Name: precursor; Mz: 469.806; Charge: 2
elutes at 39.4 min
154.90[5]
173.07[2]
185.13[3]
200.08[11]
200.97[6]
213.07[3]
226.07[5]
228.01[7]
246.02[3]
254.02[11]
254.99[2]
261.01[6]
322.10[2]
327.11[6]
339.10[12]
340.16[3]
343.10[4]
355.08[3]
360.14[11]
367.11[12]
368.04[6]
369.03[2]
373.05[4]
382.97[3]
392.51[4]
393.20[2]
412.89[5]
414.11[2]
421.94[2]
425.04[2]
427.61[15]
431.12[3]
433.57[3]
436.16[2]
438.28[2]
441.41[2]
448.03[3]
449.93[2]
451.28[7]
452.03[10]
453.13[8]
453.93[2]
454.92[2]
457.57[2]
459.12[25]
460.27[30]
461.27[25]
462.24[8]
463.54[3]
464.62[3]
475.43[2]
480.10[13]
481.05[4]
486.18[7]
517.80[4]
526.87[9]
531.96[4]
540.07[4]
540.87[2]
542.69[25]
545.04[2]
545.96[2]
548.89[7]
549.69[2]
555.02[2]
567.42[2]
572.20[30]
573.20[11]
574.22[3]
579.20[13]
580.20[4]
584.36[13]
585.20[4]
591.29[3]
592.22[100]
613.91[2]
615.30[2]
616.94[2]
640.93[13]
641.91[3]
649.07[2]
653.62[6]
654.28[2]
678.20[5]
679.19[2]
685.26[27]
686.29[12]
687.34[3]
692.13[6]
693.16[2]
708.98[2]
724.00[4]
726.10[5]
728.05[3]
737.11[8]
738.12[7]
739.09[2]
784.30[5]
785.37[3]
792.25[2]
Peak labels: 261.01 y2, 360.14 y3, 459.12 y4, 572.20 y5, 685.26 y6, 154.90 b2, 254.02 b3, 367.11 b4, 480.10 b5, 579.20 b6, 678.20 b7, 226.07 a3, 339.10 a4, 481.05 b5 isotope, 573.20 y5 isotope, 580.20 b6 isotope, 679.19 b7 isotope, 686.29 y6 isotope
Sequence: GPVILVVNK
Confidence: 99%
Alternatives: n/a
Modified residues: none | Molecular formula: C44H79N11O11 | Matched intensity: 29% | Bonds covered: 6 of 8 | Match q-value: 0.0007 | Residues whose order the peaks leave open: G1-P2, N8-K9

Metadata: enzyme=trypsin. For these spectra the fragmentation method was CID. Expect fragment mass errors of up to 0.5 m/z.